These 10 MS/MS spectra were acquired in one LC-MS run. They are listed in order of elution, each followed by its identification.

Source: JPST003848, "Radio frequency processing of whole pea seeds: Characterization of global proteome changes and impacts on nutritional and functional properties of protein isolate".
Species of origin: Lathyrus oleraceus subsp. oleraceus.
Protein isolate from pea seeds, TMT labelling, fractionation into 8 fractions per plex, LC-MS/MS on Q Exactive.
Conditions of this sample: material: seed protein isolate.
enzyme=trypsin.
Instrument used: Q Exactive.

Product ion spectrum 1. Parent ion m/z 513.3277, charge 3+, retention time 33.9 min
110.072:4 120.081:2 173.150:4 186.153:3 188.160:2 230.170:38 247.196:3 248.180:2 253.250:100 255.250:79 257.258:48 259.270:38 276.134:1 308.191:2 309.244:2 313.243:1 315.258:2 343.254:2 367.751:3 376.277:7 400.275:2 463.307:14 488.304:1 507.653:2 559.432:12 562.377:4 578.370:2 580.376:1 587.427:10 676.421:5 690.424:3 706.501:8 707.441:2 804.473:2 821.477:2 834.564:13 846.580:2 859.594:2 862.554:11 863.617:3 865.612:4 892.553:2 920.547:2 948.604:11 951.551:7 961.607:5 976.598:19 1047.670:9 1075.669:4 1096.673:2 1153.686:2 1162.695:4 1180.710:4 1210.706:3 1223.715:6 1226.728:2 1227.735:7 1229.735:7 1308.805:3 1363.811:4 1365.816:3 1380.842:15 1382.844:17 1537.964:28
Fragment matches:
y1 376.277
y2 463.307
y3 562.377
y4 676.421
y5 804.473
y6 951.551
b1 587.427
b2²⁺ 367.751
b3 862.554
b4 976.598
b5 1075.669
b6 1162.695
a1 559.432
a2 706.501
a3 834.564
a4 948.604
a5 1047.670
precursor-NH3³⁺ 507.653
precursor 1537.964
immonium F 120.081
whole tag 230.170
What it could be:
#1 (tmt)-K(tmt)FQNVSK(tmt) (confidence 99%)
Modified residues: a TMT 6/10/11-plex tag on the N-terminus, a TMT 6/10/11-plex tag on K1 and a TMT 6/10/11-plex tag on K7
Calculated mass: 1536.9596 Da
Observed mass: 1536.961 Da

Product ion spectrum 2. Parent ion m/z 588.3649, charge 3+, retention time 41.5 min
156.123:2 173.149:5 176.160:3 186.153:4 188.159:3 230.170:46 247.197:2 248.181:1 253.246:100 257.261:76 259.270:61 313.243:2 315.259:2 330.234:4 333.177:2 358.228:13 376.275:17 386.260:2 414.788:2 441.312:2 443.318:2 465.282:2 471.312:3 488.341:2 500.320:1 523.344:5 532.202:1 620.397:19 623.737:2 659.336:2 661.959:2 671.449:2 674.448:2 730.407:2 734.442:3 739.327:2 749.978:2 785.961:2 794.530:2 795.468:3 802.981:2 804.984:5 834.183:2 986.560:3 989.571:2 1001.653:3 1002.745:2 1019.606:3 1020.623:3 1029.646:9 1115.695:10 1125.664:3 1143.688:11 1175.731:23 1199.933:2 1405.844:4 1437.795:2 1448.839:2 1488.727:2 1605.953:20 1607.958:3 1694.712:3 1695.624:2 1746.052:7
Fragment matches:
y1 376.275
y2 523.344
y3 620.397
y4 734.442
y8 1405.844
b1 358.228
b2 471.312
b3²⁺ 414.788
b5 1029.646
b6 1143.688
a1 330.234
a2 443.318
a5 1001.653
a6 1115.695
whole tag 230.170
What it could be:
#1 (tmt)-QLK(tmt)SNNPFK(tmt) (confidence 99%)
Modified residues: a TMT 6/10/11-plex tag on the N-terminus, a TMT 6/10/11-plex tag on K3 and a TMT 6/10/11-plex tag on K9
Calculated mass: 1762.0710 Da
Observed mass: 1762.073 Da

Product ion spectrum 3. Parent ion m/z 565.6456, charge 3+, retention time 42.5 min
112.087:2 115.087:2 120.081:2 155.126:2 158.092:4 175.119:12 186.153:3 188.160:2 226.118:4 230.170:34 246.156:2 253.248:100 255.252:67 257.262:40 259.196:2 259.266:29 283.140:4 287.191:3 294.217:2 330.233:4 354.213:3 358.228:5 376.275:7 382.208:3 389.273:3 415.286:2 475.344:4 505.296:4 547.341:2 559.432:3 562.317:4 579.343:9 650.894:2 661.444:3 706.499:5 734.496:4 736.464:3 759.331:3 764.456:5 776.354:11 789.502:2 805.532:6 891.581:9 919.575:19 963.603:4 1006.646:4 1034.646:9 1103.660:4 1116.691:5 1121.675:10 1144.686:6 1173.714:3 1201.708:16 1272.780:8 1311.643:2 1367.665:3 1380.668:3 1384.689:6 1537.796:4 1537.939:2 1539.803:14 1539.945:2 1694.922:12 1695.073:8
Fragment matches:
y1 175.119
y2 246.156
y7 776.354
b1 287.191
b2 358.228
b3 505.296
b4 562.317
b5 919.575
b7 1144.686
b8 1201.708
b9²⁺ 650.894
y1-NH3 158.092
y7-NH3 759.331
a1 259.196
a2 330.233
a5 891.581
a7 1116.691
a8 1173.714
precursor 1694.922
immonium R-NH3 112.087
immonium F 120.081
whole tag 230.170
What it could be:
#1 [+229.1629]-GAFGK[+229.1629]PQGVC[+45.9877]AR (confidence 90%)
Observed mass: 1693.915 Da
Probable second peptide in the scan: (tmt)-K(tmt)FATGASVVK(tmt) (3+, m/z 565.70): y1 376.275, y2 475.344, y4 661.444, b2 734.496, y6 789.502, b3 805.532, b5 963.603, b7 1121.675

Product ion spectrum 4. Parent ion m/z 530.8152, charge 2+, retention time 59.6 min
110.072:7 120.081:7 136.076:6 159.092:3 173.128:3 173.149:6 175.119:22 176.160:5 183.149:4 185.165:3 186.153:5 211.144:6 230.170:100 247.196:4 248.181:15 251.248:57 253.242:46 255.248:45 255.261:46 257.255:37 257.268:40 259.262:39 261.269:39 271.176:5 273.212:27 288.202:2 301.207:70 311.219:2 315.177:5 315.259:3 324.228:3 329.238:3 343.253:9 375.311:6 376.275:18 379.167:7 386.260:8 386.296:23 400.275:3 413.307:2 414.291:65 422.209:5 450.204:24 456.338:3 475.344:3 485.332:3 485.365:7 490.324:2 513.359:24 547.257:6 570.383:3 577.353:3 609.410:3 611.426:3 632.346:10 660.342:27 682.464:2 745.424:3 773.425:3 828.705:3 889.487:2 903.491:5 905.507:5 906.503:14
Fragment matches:
y1 175.119
y2 288.202
y5 611.426
y6 682.464
b1 379.167
b2 450.204
b3 547.257
b4 660.342
b5 773.425
y2-NH3 271.176
a2 422.209
a4 632.346
whole tag 230.170
What it could be:
#1 [+229.1629]-C[+45.9877]APLILR (confidence 90%)
Observed mass: 1059.616 Da

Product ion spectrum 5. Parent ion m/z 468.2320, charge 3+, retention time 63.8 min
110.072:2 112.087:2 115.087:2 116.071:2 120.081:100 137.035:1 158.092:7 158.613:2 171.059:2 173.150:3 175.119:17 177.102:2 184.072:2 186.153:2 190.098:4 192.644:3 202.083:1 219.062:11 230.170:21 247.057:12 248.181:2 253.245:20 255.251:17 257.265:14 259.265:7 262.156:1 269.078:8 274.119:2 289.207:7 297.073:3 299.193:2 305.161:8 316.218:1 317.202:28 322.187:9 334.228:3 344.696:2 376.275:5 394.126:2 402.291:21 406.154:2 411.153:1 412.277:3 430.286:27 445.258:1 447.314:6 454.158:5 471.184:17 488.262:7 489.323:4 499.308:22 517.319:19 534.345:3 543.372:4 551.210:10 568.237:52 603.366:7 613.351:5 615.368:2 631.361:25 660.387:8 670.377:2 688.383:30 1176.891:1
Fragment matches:
y1 175.119
y2 322.187
y3 471.184
y4 568.237
b1 317.202
b2 430.286
b3 517.319
b4 631.361
b5 688.383
y1-NH3 158.092
y2-NH3 305.161
y3-NH3 454.158
y4-NH3 551.210
b2-H2O 412.277
b3-H2O 499.308
b4-H2O 613.351
b5-H2O 670.377
a1 289.207
a2 402.291
a3 489.323
a4 603.366
a5 660.387
int(SN-H2O) 184.072
int(SN) 202.083
int(PC[+45.9877]-CO) 219.062
int(PC[+45.9877]) 247.057
int(C[+45.9877]F-CO) 269.078
int(C[+45.9877]F) 297.073
int(FPC[+45.9877]) 394.126
immonium R-NH3 112.087
immonium F 120.081
whole tag 230.170
What it could be:
#1 [+229.1629]-SISNGFPC[+45.9877]FR (confidence 90%)
Observed mass: 1401.674 Da

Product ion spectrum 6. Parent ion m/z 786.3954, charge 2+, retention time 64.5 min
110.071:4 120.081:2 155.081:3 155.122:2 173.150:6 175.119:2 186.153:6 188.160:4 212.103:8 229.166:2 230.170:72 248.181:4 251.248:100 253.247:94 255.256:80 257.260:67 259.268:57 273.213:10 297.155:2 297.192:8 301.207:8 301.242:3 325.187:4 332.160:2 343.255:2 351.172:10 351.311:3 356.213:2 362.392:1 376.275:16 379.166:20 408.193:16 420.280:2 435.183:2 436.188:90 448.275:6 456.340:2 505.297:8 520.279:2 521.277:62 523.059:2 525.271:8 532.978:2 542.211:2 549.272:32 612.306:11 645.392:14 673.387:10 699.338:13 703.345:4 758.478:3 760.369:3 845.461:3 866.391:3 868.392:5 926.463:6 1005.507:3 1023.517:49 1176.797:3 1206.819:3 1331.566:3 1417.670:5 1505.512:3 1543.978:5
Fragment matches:
y1 376.275
y2 525.271
y3 612.306
y4 699.338
y7 926.463
y8 1023.517
b1 379.166
b2 436.188
b3 549.272
b5 703.345
b6 760.369
y8-H2O 1005.507
a1 351.172
a2 408.193
a3 521.277
int(PGG) 212.103
int(GIPG) 325.187
whole tag 230.170
What it could be:
#1 [+229.1629]-C[+45.9877]GIPGGLSSC[+45.9877]K[+229.1629] (confidence 90%)
Observed mass: 1570.776 Da

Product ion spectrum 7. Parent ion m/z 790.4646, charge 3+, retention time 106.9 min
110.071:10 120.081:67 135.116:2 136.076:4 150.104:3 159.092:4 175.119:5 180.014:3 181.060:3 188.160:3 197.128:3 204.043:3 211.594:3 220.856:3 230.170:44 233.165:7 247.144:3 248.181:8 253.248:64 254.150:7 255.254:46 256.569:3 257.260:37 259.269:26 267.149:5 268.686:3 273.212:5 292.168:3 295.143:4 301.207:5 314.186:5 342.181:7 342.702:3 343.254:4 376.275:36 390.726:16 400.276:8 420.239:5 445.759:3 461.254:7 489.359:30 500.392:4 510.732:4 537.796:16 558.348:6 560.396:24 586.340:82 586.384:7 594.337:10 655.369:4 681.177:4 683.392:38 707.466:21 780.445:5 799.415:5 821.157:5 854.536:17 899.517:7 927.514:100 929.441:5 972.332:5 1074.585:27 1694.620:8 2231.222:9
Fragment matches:
y1 376.275
y2 489.359
y3 560.396
y4 707.466
y5 854.536
b1 301.207
b2 400.276
b4 586.340
b5 683.392
b6 780.445
b7 927.514
b8 1074.585
a1 273.212
a4 558.348
a7 899.517
int(VF) 247.144
int(FF-CO) 267.149
int(FF) 295.143
int(PPF) 342.181
immonium F 120.081
whole tag 230.170
What it could be:
#1 (tmt)-AVGEPPFFLASAVFFAIK(tmt) (confidence 99%)
Modified residues: a TMT 6/10/11-plex tag on the N-terminus and a TMT 6/10/11-plex tag on K18
Calculated mass: 2368.3601 Da
Observed mass: 2368.372 Da

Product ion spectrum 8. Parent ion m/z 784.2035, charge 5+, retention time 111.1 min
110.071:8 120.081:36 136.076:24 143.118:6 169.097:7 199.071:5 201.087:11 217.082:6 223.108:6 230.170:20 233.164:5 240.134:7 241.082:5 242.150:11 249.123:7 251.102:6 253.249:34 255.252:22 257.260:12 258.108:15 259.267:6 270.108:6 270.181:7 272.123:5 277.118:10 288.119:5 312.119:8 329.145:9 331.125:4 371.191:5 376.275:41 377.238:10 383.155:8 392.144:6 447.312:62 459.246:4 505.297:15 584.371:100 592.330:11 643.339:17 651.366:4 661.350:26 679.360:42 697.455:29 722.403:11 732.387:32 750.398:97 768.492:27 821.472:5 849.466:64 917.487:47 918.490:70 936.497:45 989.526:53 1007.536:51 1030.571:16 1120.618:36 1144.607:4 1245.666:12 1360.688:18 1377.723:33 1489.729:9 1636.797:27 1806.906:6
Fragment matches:
y1 376.275
y2 447.312
y3 584.371
y4 697.455
y5 768.492
y6 917.487
y6²⁺ 459.246
y7 1030.571
y8 1144.607
y9 1245.666
y10 1360.688
y11 1489.729
y12 1636.797
y14 1806.906
b1 377.238
b2 505.297
b3 592.330
b4 679.360
b5 750.398
b6 849.466
b7 936.497
b8 1007.536
b9 1120.618
b11 1377.723
b4-H2O 661.350
b5-H2O 732.387
b7-H2O 918.490
b8-H2O 989.526
a4 651.366
a5 722.403
a6 821.472
int(ES-H2O) 199.071
int(EA) 201.087
int(ES) 217.082
int(SY-CO) 223.108
int(LQ) 242.150
int(FE-CO) 249.123
int(SY) 251.102
int(QE) 258.108
int(AES-H2O) 270.108
int(LVG) 270.181
int(EAA) 272.123
int(FE) 277.118
int(AES) 288.119
int(QEA) 329.145
int(DTN) 331.125
int(LQE) 371.191
int(FED) 392.144
immonium H 110.071
immonium F 120.081
immonium Y 136.076
whole tag 230.170
What it could be:
#1 [+229.1629]-FQSSAVSALQEAAESYLVGLFEDTNLC[+45.9877]AIHAK[+229.1629] (confidence 90%)
Observed mass: 3915.981 Da

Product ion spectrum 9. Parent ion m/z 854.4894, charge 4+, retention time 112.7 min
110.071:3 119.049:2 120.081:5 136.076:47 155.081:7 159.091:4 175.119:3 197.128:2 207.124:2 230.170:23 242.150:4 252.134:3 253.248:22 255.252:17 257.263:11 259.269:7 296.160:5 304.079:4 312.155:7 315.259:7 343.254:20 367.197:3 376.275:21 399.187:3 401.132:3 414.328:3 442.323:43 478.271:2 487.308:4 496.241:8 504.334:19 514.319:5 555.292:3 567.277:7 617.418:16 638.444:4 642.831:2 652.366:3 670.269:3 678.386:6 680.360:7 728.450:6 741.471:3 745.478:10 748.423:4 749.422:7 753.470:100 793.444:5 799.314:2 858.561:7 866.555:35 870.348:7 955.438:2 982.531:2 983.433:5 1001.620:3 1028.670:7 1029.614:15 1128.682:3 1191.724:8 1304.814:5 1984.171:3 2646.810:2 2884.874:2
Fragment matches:
y1 376.275
y2 504.334
y3 617.418
y4 745.478
y5 858.561
y7 1028.670
y8 1191.724
y9 1304.814
y16 1984.171
b1 343.254
b2 442.323
b4 638.444
b5 753.470
b6 866.555
b7 1029.614
b8 1128.682
y2-NH3 487.308
y4-NH3 728.450
a1 315.259
a2 414.328
a7 1001.620
int(PG) 155.081
int(VP) 197.128
int(LQ) 242.150
int(PPT) 296.160
int(PGC[+45.9877]) 304.079
int(PVD) 312.155
int(PPTA) 367.197
int(PTAE) 399.187
int(PGC[+45.9877]P) 401.132
int(PPTAE) 496.241
int(PPTAEA) 567.277
immonium Y 136.076
whole tag 230.170
What it could be:
#1 [+229.1629]-IVPVDIYVPGC[+45.9877]PPTAEALLYGLLQLQK[+229.1629] (confidence 90%)
Observed mass: 3413.928 Da

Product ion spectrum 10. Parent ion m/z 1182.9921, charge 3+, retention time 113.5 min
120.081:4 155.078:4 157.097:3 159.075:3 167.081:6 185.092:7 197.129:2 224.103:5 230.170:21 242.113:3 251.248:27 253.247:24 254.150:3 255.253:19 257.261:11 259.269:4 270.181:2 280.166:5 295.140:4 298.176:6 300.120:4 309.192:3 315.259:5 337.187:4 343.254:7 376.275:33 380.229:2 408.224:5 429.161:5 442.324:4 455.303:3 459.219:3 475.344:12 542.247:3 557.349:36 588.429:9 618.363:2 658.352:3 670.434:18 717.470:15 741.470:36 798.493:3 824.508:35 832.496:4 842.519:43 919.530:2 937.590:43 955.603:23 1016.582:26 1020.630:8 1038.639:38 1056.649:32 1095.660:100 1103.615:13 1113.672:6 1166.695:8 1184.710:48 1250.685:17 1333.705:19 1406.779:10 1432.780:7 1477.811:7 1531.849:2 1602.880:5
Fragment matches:
y1 376.275
y2 475.344
y3 588.429
y4 717.470
y5 832.496
y6 919.530
y7 1016.582
y8 1103.615
y9 1250.685
y11 1406.779
y12 1477.811
b1 343.254
b2 442.324
b3 557.349
b4 670.434
b5 741.470
b6 842.519
b7 955.603
b8 1056.649
b9 1113.672
b10 1184.710
b11 1333.705
b12 1432.780
b13 1531.849
b14 1602.880
b6-H2O 824.508
b7-H2O 937.590
b8-H2O 1038.639
b9-H2O 1095.660
b10-H2O 1166.695
a1 315.259
int(GV) 157.097
int(TG) 159.075
int(PS-H2O) 167.081
int(PS) 185.092
int(GPS-H2O) 224.103
int(GPS) 242.113
int(VVA) 270.181
int(PSI-H2O) 280.166
int(PSI) 298.176
int(PSD) 300.120
int(PSDE) 429.161
int(PSDEL) 542.247
immonium F 120.081
whole tag 230.170
What it could be:
#1 [+229.1629]-IVDLATLTGAC[+45.9877]VVALGPSIAGVFSPSDELVK[+229.1629] (confidence 90%)
Observed mass: 3545.954 Da